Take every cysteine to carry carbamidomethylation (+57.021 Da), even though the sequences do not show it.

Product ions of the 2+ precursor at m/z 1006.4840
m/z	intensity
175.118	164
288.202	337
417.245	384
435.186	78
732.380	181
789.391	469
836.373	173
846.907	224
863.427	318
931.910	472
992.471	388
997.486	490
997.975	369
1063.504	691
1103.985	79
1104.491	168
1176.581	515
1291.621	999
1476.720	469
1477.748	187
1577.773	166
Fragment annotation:
mz,ion
175.12,y1
288.20,y2
417.25,y3
732.38,y6
863.43,y7
992.47,y8
1063.50,y9
1176.58,y10
1291.62,y11
1476.72,y13
1577.77,y14
789.39,y14^2
846.91,y15^2
435.19,b4
836.37,b8
997.49,prec-H2O^2
997.98,prec-NH3^2
Best match: YGVDTGKDLAEMSLDELR
Conf.: 0.99
Other possibilities: nothing close
PTMs: none; Calculated monoisotopic mass: 2010.9568 Da; Share of listed intensity explained: 88%; Bonds covered: 12 of 17; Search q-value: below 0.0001; Protein's organism: Pseudomonas putida

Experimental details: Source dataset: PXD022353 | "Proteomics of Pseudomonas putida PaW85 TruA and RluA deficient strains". The sample analysed here came from Pseudomonas putida KT2440. Sample conditions: strain: PaW85 (KT2440 isogenic); material: whole cells; genotype: truA deletion; medium: M9 glucose + casamino acids; time: mid-log phase. The proteins were cleaved with trypsin. Recorded on LTQ Orbitrap XL.